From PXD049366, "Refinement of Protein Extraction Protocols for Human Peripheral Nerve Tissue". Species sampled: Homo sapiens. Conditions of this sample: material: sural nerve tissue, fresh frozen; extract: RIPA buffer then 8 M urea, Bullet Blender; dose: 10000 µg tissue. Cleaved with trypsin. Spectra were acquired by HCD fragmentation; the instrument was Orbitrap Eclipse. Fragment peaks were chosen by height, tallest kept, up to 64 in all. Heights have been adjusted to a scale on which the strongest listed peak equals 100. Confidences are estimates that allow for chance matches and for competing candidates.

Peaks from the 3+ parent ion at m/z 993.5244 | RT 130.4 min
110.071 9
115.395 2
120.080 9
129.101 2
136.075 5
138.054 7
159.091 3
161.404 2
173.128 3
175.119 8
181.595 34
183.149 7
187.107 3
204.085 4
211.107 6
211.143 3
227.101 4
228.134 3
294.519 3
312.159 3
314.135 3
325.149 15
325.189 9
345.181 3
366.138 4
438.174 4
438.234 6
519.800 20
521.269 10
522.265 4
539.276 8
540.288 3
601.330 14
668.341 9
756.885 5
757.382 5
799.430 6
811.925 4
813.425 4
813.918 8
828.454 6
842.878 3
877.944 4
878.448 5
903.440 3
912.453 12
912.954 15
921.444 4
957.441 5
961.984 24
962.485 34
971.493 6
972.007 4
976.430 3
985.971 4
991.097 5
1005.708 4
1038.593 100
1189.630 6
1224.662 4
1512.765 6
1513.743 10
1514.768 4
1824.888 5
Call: LNN[Ammonia-loss]LTFLYLDHNALESVPLNLPESLR
Estimated confidence: low, 55%
Close rivals: LN[Ammonia-loss]NLTFLYLDHNALESVPLNLPESLR [very low, 20%]
The fragments leave the site open.
Neutral mass: 2977.551 Da
Peak labels under the best match:
175.119 y1
601.330 y5
828.454 y7
1038.593 y9
519.800 y9 2+
228.134 b2
325.149 b3
438.234 b4
539.276 b5
799.430 b7
962.485 b8
1512.765 b13
756.885 b13 2+
813.425 b14 2+
877.944 b15 2+
921.444 b16 2+
1189.630 b21 2+
211.107 b2-NH3
521.269 b5-H2O
522.265 b5-NH3
668.341 b6-H2O
1824.888 b16-NH3
912.453 b16-H2O 2+
912.954 b16-NH3 2+
961.984 b17-H2O 2+
183.149 internal-PL-CO
187.107 internal-SV
211.143 internal-PL
227.101 internal-PE
314.135 internal-PES
325.189 internal-PLN
438.174 internal-DHNA
110.071 imm. H
120.080 imm. F
136.075 imm. Y
757.382 b13 2+ isotope
878.448 b15 2+ isotope